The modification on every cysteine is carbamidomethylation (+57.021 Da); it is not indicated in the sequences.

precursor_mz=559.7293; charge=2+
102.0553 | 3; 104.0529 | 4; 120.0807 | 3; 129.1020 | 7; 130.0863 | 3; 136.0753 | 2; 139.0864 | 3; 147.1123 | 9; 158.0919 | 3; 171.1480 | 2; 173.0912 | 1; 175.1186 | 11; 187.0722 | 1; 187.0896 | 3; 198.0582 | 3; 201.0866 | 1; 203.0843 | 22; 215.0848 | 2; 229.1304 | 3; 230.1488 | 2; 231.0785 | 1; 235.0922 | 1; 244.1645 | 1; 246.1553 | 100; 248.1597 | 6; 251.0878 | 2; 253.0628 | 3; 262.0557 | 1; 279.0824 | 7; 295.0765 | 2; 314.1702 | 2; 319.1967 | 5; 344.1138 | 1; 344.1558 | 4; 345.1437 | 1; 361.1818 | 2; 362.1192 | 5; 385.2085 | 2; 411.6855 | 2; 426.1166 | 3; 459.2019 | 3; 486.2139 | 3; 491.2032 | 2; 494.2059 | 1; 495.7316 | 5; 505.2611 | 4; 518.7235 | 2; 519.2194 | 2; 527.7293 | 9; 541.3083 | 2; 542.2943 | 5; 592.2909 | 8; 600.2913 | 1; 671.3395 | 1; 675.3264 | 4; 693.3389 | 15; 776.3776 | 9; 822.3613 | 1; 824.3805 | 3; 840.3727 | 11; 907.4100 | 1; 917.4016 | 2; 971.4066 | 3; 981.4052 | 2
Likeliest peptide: MM[Oxidation]M[Oxidation]TSGEATK
Match confidence: 65%
Not ruled out: M[Oxidation]MM[Oxidation]TSGEATK, probability 30%
The fragments leave the site open.
Ion assignments (best match):
mz,ion
102.0553,imm. E
104.0529,imm. M
129.1020,y1-H2O
130.0863,y1-NH3
147.1123,y1
215.0848,b2-CH4SO
230.1488,y2-H2O
248.1597,y2
251.0878,a2
279.0824,b2
319.1967,y3
362.1192,b3-CH4SO
411.6855,y8-H2O++
426.1166,b3
494.2059,y9++
505.2611,y5
527.7293,p-CH4SO++
592.2909,y6
675.3264,y7-H2O
693.3389,y7
776.3776,y8-CH4SO
822.3613,y8-H2O
840.3727,y8

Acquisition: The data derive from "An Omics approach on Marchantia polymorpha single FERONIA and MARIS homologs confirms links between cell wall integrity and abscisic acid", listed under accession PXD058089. The analysed material came from Marchantia polymorpha. Sample details: run type: fraction series; material: thallus with rhizoids; pooled conditions: Tak-1, Tak-2, Mpfer-1, Mpmri-1; extract: strong cation exchange fractionation; fraction: SCX fraction 5. For digestion, trypsin was used. MS/MS on Q Exactive Plus, fragmentation by HCD.